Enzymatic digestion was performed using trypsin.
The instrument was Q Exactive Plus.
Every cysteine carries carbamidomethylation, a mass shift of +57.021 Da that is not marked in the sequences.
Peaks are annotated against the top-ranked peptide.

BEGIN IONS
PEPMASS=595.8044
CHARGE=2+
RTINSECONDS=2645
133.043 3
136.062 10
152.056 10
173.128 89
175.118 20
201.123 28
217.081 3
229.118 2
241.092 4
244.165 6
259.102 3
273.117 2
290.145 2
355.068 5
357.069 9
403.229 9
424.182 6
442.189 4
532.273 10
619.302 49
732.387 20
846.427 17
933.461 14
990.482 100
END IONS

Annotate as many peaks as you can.
175.118 is y1 +R, 290.145 is y2 +D, 403.229 is y3 +L, 532.273 is y4 +E, 619.302 is y5 +S, 732.387 is y6 +L, 846.427 is y7 +N, 933.461 is y8 +S, 990.482 is y9 +G, 201.123 is b2 +SL, 273.117 is y2-NH3, 442.189 is b5-NH3, 173.128 is a2, 217.081 is internal SE, 229.118 is internal LD, 241.092 is internal GSN-H2O, 259.102 is internal GSN

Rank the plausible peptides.
SLGSNLSELDR
ID confidence: 0.99
Lower-ranked matches: none close

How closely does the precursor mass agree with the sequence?
+0.3 ppm, based on a calculated m/z of 595.8042.